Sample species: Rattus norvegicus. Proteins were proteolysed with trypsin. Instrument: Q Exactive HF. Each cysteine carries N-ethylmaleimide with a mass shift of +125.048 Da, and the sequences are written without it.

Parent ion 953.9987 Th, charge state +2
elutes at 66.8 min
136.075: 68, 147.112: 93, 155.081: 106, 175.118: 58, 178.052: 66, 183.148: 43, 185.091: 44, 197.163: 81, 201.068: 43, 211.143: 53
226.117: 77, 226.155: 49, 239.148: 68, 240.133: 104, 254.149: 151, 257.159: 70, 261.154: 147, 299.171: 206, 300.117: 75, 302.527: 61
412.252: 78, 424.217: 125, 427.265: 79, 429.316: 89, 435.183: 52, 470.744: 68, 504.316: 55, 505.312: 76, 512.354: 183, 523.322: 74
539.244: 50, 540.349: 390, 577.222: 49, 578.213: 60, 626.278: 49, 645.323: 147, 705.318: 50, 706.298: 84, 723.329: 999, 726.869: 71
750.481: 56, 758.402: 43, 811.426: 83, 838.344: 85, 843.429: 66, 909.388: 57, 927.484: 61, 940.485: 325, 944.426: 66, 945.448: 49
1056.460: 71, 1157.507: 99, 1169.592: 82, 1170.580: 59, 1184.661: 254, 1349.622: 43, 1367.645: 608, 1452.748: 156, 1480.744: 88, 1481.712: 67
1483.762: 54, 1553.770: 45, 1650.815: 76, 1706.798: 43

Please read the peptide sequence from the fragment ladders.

The precursor appears at m/z 953.9987 with charge 2+; its neutral mass is 1905.983 Da.

From the C-terminus, the y series, with water plus one proton (19.018) as its origin:
y1 147.112: +128.094 = K
y2 261.154: +114.042 = N
y3 424.217: +163.063 = Y
y4 539.244: +115.027 = D
y5 626.278: +87.034 = S
y6 723.329: +97.051 = P
y7 838.344: +115.015 = D
y8 909.388: +71.044 = A
y9 1056.460: +147.072 = F
y10 1157.507: +101.047 = T
y12 1367.645: +210.138 = possibly L/I + P (order not shown)
y ion 1650.815: +283.170 = an unread stretch
Mass difference, last y ion to MH+: 256.18 = a mass that would fit K + K

Reading the b ions from the N-terminus, with a proton (1.007) as the start:
b2 257.159: +256.152 = possibly K + Q (order not shown)
b4 427.265: +170.106 = possibly A + V, or G + L/I (order not shown)
b5 540.349: +113.084 = L/I
b7 750.481: +210.132 = possibly L/I + P (order not shown)
b ion 1184.661: +434.180 = an unread stretch
b ion 1483.762: +299.101 = possibly A + C(+125.05) (order not shown)
Final b -> MH+ less water: 405.22 = an unread stretch

Combined: <gap 256.152><gap 170.106>L<gap 210.132>TFADPSDYNK. These steps give only the mass of each gap. Each L may be isoleucine.

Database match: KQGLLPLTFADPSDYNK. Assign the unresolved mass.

KQ accounts for the 256.152 gap (calc. 256.154).
GL accounts for the 170.106 gap (calc. 170.106).
PL accounts for the 210.132 gap (calc. 210.137).
Peptide mass: 1905.984 Da (calculated).

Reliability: almost certain
Fragment ions:
  147.11 y1
  261.15 y2
  424.22 y3
  539.24 y4
  626.28 y5
  723.33 y6
  838.34 y7
  909.39 y8
  1056.46 y9
  1157.51 y10
  1367.65 y12
  1650.82 y15
  257.16 b2
  427.27 b4
  540.35 b5
  750.48 b7
  1184.66 b11
  1483.76 b14
  705.32 y6-H2O
  706.30 y6-NH3
  1349.62 y12-H2O
  239.15 b2-H2O
  240.13 b2-NH3
  523.32 b5-NH3
  512.35 a5
  183.15 LP-CO internal
  185.09 PS internal
  211.14 LP internal
  299.17 QGL internal
  300.12 DPS internal
  412.25 QGLL internal
  435.18 TFAD internal
  577.22 PSDYN internal
  645.32 PLTFAD internal
  136.08 imm(Y)